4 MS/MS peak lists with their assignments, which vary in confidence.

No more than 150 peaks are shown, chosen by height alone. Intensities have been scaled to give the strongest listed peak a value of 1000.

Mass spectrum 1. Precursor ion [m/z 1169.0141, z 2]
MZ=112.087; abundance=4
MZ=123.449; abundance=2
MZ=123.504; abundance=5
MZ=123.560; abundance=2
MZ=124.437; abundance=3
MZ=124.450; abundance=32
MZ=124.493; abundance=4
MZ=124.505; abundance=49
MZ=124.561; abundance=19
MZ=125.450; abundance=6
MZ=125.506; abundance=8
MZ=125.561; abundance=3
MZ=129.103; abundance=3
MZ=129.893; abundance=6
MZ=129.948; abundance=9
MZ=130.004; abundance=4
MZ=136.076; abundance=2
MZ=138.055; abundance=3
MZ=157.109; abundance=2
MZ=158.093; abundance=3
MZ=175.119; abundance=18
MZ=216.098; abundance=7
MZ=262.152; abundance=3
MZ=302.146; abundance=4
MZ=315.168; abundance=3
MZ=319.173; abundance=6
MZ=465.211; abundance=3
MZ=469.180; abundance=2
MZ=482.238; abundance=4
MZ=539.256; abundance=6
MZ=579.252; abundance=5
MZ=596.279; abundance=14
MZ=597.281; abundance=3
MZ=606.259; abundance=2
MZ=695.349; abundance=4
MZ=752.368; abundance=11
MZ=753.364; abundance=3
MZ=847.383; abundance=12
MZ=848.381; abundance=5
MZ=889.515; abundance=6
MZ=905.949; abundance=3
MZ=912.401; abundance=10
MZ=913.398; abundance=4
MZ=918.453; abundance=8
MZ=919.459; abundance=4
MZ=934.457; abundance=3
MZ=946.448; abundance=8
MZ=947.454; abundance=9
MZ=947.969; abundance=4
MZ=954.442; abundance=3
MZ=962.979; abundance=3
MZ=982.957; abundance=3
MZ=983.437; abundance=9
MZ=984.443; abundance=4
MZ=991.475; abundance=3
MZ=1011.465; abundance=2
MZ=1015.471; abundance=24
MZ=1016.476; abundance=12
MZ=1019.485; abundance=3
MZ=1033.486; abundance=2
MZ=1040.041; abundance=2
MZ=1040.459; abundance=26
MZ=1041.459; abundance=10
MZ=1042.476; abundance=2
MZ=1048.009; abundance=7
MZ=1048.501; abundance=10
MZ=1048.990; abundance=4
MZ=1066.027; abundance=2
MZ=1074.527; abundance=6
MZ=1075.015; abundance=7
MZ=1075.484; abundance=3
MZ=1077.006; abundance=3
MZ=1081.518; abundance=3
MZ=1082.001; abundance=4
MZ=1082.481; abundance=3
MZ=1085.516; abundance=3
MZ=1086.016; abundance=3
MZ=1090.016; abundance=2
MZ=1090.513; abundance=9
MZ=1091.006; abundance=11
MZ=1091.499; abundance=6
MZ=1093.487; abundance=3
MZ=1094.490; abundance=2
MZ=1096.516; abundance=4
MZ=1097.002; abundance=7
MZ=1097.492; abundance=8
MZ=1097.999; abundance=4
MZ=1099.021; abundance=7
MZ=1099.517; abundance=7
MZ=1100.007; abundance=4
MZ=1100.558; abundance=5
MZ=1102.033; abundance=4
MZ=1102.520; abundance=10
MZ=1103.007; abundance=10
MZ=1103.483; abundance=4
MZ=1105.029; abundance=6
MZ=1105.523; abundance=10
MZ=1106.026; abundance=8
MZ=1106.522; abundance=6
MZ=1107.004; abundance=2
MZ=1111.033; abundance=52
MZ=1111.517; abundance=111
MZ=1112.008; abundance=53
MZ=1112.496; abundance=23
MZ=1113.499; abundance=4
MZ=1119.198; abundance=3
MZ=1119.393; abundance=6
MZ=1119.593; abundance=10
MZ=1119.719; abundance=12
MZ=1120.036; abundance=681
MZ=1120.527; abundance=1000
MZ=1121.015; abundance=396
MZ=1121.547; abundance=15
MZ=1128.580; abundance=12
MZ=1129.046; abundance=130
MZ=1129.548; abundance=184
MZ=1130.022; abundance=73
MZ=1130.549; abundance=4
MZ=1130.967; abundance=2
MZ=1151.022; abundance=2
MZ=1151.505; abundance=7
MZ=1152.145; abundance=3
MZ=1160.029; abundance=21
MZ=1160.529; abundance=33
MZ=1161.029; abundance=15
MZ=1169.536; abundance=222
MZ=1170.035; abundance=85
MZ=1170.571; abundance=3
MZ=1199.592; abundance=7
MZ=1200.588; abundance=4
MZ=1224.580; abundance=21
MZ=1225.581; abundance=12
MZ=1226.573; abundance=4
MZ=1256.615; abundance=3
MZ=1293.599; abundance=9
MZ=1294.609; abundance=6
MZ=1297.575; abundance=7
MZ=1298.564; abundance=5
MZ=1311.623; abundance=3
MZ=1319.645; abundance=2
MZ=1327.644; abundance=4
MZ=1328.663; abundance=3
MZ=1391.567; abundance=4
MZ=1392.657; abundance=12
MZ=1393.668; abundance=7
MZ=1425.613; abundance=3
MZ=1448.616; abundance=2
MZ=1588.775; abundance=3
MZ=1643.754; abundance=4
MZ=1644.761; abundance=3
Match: SGGGGGGGFGRVS[+79.9663]LAGAC[+57.0215]GVGGYGSR, high, 90%
Mass error: +0.8 ppm | Cleavages seen: 16 of 25 | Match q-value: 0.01 | Observed mass: 2336.014 Da
Ions assigned: imm. R-17 112.087, imm. Y 136.076, y1-18 157.109, y1-17 158.093, y1 175.119, y2 262.152, y3-17 302.146, y3 319.173, y4-17 465.211, b8-18 469.180, y4 482.238, y5 539.256, y6-17 579.252, y6 596.279, y6+i 597.281, y7 695.349, y8 752.368, b11 847.383, b11+i 848.381, y9 912.401, y9+i 913.398, a12 918.453, a12+i 919.459, b12 946.448, b12+i 947.454, y19(2+) 954.442, y10 983.437, y10+i 984.443, y21(2+) 1011.465, b13-98 1015.471, b13-98+i 1016.476, y23-98(2+) 1019.485, y11 1040.459, y11+i 1041.459, y24-98(2+) 1048.009, y12-18 1093.487, y12-18+i 1094.490, parent-98(2+) 1120.036, b15-98 1199.592, b15-98+i 1200.588, y13 1224.580, y13+i 1225.581, b16-98 1256.615, y14-98 1293.599, y14-98+i 1294.609, b15 1297.575, b17-98 1327.644, y14 1391.567

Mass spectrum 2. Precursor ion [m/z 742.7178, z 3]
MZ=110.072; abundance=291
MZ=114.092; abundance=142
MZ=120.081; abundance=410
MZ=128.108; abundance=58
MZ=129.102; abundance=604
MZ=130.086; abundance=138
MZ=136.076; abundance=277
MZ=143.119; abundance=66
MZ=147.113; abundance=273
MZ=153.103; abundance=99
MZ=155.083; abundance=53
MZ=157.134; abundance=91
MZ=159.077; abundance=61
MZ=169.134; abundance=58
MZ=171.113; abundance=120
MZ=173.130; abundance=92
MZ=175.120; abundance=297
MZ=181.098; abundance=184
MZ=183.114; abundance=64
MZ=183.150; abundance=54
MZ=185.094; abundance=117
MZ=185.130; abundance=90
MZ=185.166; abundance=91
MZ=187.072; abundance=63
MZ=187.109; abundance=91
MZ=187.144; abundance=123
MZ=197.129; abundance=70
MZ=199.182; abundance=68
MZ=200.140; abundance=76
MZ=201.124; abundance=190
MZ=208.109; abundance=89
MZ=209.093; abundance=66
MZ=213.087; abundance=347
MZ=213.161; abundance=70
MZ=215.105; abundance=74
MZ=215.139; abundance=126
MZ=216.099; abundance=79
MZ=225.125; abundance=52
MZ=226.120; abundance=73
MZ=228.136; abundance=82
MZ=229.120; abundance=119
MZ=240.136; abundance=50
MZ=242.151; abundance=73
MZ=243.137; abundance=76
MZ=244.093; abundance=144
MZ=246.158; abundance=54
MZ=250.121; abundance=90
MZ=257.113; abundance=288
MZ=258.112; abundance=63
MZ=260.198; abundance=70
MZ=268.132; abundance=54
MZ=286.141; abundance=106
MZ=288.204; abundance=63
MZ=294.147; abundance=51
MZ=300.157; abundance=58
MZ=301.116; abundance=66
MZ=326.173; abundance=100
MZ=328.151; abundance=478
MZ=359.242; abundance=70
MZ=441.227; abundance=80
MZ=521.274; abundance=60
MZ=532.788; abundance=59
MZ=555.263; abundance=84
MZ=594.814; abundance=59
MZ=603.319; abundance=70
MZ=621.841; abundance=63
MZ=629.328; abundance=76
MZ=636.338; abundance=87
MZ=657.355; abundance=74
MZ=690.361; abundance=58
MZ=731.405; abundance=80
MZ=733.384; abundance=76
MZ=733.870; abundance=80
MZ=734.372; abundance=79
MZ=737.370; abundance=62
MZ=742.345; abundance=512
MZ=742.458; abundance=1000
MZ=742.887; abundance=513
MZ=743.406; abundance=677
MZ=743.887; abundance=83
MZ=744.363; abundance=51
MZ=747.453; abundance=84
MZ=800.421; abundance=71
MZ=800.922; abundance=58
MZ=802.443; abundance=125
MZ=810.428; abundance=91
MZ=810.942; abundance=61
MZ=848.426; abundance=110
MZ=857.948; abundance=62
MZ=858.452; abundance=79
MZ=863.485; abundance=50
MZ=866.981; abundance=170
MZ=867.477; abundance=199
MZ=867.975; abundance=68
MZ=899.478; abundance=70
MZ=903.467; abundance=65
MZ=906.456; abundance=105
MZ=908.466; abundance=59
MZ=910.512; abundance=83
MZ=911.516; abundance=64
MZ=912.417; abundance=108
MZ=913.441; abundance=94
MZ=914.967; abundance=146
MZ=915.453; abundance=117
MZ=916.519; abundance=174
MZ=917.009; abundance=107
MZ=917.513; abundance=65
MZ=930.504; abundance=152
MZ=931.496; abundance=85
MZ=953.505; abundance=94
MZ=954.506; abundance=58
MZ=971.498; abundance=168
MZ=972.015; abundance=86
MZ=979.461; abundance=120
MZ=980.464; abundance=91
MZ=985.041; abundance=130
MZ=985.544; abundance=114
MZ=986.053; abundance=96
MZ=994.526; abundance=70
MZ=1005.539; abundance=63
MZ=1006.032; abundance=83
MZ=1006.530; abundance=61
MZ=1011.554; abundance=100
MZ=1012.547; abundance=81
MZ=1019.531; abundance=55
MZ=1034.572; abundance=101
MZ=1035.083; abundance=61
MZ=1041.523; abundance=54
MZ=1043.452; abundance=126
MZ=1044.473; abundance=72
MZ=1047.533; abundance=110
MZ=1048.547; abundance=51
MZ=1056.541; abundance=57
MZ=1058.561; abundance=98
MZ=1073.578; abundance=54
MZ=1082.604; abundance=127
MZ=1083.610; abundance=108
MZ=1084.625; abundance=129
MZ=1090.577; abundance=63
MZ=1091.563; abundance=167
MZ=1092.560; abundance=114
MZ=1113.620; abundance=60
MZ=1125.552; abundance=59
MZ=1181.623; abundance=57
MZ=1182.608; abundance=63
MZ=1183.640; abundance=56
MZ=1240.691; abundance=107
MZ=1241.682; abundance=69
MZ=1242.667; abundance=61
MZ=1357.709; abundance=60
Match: [+42.0106]-NKLNDLEDALQQAKEDLAR, very low, 35%
Observed mass: 2225.132 Da
Ions assigned: y1 175.120, y2 246.158, b2-17 268.132, y3 359.242, y9-17(2+) 521.274, y5 603.319, y11(2+) 621.841, y6 731.405, y14(2+) 800.421, y14(2+)+i 800.922, y7 802.443, y16-17(2+) 906.456, y16(2+) 914.967, y8 930.504, y17(2+) 971.498, y9-17 1041.523, y9 1058.561, y12 1357.709

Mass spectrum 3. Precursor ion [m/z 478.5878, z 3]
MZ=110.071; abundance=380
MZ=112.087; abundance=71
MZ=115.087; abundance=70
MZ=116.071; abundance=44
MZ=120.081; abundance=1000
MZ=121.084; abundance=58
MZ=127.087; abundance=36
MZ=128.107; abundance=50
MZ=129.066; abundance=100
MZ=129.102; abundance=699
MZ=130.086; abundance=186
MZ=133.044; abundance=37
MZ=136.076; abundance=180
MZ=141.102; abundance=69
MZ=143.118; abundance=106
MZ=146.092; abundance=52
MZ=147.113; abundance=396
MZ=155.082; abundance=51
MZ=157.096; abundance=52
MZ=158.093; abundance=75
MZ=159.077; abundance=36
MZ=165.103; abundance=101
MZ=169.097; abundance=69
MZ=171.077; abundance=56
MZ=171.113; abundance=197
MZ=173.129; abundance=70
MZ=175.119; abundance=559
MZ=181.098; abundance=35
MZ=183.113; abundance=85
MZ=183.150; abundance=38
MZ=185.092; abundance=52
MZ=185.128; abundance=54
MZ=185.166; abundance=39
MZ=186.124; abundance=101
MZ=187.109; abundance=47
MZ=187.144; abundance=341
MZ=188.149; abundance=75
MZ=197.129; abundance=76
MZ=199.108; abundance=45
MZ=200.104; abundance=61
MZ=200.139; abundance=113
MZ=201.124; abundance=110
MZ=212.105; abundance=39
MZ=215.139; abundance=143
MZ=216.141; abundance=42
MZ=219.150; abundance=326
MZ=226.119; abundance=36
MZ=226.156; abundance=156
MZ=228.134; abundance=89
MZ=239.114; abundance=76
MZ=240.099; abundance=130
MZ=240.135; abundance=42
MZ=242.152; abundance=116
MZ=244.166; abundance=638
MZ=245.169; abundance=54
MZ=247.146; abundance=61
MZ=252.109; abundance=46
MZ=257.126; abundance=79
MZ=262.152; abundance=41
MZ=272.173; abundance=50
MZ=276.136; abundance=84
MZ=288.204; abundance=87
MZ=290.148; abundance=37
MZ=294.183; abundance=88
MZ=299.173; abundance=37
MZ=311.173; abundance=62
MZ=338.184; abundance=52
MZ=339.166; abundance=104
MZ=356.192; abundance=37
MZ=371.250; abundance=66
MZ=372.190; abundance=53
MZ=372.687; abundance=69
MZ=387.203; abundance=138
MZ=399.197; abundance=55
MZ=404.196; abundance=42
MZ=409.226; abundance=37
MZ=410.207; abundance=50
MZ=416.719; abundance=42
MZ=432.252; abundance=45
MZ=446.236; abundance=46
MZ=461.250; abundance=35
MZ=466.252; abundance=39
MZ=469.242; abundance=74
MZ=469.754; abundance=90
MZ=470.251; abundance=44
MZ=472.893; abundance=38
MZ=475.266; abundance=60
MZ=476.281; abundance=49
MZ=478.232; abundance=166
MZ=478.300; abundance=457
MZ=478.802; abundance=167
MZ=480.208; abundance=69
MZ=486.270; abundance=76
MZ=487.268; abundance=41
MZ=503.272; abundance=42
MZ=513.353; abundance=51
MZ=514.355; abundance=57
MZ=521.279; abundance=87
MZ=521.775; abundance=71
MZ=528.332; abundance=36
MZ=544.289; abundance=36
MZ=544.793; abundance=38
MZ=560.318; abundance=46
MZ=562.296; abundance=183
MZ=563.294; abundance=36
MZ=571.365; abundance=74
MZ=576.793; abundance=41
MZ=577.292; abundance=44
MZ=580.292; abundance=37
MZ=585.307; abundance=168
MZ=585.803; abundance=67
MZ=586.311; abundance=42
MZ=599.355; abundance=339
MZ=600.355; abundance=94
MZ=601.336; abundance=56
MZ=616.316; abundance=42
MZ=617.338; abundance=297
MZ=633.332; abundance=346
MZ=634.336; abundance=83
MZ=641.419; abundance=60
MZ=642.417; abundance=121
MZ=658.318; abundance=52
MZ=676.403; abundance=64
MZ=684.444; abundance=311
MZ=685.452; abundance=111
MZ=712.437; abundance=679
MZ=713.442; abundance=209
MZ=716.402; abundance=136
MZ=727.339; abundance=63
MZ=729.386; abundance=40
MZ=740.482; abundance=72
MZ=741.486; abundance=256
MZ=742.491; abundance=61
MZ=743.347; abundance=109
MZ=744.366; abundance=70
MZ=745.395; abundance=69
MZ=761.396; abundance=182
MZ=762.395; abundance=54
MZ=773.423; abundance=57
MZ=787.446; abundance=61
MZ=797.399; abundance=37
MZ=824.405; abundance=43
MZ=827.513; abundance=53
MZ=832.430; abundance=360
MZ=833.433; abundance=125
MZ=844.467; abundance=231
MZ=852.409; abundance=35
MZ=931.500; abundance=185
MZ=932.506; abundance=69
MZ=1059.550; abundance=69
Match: VFQQVAQASK[+57.0215]DR, moderate, 75%
Observed mass: 1432.742 Da
Ions assigned: imm. R-17 112.087, imm. F 120.081, imm. F+i 121.084, y1-17 158.093, y1 175.119, a2 219.150, b2 247.146, y2 290.148, QVA internal 299.173, QQV internal 356.192, y6-18(2+) 372.190, y6-17(2+) 372.687, FQQ internal 404.196, y7(2+) 416.719, y8(2+) 466.252, y3 475.266, b4 503.272, y9-18(2+) 521.279, y4-18 544.289, y4 562.296, y4+i 563.294, b5-17 585.307, b5-17+i 586.311, y5-17 616.316, y5 633.332, y5+i 634.336, y6-17 744.366, y6 761.396, y6+i 762.395, y7 832.430, y7+i 833.433, y8 931.500, y8+i 932.506, y9 1059.550

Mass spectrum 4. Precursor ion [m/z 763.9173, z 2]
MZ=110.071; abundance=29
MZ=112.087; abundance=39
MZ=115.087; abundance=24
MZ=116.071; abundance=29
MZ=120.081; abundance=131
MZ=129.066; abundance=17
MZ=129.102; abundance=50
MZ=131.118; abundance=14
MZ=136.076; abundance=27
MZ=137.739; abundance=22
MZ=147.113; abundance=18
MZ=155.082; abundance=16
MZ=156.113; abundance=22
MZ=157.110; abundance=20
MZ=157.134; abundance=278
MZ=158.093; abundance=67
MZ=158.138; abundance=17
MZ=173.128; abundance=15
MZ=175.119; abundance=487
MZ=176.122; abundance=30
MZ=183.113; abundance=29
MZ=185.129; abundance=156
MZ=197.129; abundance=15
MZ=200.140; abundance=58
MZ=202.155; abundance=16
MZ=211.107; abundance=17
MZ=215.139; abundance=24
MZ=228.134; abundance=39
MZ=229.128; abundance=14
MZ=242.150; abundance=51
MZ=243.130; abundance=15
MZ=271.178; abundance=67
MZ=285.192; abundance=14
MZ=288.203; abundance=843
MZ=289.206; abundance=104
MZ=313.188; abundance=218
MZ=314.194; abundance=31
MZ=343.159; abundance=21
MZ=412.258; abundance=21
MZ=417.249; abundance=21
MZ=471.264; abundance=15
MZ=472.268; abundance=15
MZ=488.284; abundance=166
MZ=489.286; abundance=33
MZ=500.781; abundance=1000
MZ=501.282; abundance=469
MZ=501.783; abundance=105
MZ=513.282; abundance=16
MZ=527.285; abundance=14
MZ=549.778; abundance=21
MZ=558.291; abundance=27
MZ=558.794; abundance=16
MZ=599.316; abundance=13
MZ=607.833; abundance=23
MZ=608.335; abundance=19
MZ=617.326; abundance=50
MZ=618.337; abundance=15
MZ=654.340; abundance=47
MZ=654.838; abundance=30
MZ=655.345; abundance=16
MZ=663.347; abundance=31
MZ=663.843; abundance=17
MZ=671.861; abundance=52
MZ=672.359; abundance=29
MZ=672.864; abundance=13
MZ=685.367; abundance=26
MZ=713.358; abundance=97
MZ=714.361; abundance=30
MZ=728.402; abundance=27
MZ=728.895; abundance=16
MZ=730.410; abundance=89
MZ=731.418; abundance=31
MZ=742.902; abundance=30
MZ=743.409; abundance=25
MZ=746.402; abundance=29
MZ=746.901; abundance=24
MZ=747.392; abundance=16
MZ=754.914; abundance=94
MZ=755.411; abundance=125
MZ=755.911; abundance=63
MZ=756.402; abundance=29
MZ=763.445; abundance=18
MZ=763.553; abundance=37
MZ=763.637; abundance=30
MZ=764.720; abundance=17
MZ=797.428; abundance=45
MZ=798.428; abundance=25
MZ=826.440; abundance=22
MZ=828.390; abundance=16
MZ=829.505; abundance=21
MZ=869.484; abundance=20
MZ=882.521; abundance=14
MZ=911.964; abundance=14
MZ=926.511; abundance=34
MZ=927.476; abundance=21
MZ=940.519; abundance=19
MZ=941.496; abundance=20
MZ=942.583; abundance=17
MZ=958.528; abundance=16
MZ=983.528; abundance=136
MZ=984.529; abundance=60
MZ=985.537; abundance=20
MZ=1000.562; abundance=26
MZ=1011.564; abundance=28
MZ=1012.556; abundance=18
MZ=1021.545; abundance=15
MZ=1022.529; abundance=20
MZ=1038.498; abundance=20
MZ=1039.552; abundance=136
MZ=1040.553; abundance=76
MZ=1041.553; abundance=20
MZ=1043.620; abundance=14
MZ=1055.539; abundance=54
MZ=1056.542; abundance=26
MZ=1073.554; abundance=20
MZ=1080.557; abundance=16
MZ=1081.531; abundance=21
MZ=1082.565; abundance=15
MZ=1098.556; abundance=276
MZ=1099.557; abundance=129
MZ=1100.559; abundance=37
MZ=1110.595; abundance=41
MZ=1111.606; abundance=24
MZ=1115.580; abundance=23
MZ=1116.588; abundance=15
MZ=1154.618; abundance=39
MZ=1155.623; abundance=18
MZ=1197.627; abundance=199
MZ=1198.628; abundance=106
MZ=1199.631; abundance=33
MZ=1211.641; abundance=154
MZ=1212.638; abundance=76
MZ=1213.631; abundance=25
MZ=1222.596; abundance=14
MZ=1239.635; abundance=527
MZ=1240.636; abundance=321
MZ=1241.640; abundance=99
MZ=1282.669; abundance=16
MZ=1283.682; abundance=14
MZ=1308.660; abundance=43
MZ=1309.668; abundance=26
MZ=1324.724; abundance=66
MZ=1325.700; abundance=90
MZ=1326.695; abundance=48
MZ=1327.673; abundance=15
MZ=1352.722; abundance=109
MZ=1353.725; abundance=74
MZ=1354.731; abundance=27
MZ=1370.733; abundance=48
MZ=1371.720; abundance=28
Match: ALQVDGGRLEAELR, very high, 99%
Mass error: -0.8 ppm | Cleavages seen: 12 of 13 | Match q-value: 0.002 | Observed mass: 1525.820 Da | Cleavage: one end was not made by the enzyme
Ions assigned: imm. R-17 112.087, y1-18 157.110, a2 157.134, y1-17 158.093, a2+i 158.138, y1 175.119, y1+i 176.122, b2 185.129, QV-28 internal 200.140, QV internal 228.134, LQ internal 242.150, y2-17 271.178, a3 285.192, y2 288.203, y2+i 289.206, b3 313.188, b3+i 314.194, QVD internal 343.159, b4 412.258, y3 417.249, y4-17 471.264, y8(2+) 472.268, y4 488.284, y4+i 489.286, y9(2+) 500.781, y9(2+)+i 501.282, y9(2+)+2i 501.783, b5 527.285, y10-17(2+) 549.778, y10(2+) 558.291, y10(2+)+i 558.794, y5-18 599.316, y11(2+) 607.833, y11(2+)+i 608.335, y5 617.326, y12-17(2+) 663.347, y12-17(2+)+i 663.843, y12(2+) 671.861, y12(2+)+i 672.359, y12(2+)+2i 672.864, y13(2+) 728.402, y6 730.410, y6+i 731.418, parent-18(2+) 754.914, parent-17(2+) 755.411, parent-17(2+)+i 755.911, b8 797.428, b8+i 798.428, y7-17 869.484, y8-17 926.511, y9-17 983.528, y9-17+i 984.529, y9-17+2i 985.537, y9 1000.562, a10 1011.564, b10-18 1021.545, b10-17 1022.529, b10 1039.552, b10+i 1040.553, b10+2i 1041.553, y10-17 1098.556, y10-17+i 1099.557, y10-17+2i 1100.559, b11 1110.595, b11+i 1111.606, y10 1115.580, y10+i 1116.588, y11-17 1197.627, y11-17+i 1198.628, y11-17+2i 1199.631, a12 1211.641, a12+i 1212.638, a12+2i 1213.631, b12-17 1222.596, b12 1239.635, b12+i 1240.636, b12+2i 1241.640, a13 1324.724, y12-17 1325.700, y12-17+i 1326.695, b13 1352.722, b13+i 1353.725, b13+2i 1354.731

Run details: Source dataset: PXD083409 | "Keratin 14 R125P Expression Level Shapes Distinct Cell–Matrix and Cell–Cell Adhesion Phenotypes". The sample is from Homo sapiens. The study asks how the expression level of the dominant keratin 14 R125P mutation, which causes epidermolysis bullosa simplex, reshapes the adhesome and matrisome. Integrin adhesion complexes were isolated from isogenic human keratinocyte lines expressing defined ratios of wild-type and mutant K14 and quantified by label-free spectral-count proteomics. Protein digestion was performed with trypsin. Acquired on Q Exactive HF.